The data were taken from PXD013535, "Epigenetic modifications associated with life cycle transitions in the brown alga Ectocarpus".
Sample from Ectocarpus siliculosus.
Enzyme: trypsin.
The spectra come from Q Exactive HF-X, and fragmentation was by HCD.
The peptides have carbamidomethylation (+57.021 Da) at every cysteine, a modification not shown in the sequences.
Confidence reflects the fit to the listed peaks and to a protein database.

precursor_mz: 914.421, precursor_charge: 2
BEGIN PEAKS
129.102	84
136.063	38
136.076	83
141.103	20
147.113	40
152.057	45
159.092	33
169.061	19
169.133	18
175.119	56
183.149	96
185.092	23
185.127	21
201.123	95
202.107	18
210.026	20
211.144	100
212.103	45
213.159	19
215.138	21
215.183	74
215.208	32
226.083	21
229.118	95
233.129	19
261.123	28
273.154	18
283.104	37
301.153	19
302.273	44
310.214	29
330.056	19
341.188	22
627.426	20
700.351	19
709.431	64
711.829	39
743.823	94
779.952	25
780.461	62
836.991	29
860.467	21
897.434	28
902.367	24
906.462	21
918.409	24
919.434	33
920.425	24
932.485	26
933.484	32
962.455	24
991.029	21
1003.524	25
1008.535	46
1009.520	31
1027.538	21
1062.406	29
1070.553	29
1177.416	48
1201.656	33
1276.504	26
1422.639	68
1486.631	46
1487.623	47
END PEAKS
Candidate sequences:
#1 DLIPLVDCFTECM[+15.9949]AK (confidence 0.99)
Modifications: oxidation on M13
Monoisotopic mass: 1826.8253 Da
Matched intensity: 28%
Bonds covered: 6 of 14
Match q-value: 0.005
Protein match: Haloacid dehalogenase-like hydrolase (Esi_0080_0016, D7G792)
Position in protein: 369-383
Taxon: Ectocarpus siliculosus
Neutral mass: 1826.827 Da
Labelled peaks:
129.10  y1-H2O
147.11  y1
201.12  a2
229.12  b2
310.21  internal PLV
743.82  y12^2
902.37  y7
1062.41  y8
1276.50  y10
1422.64  y12-CH4SO
1486.63  y12
1487.62  y12+i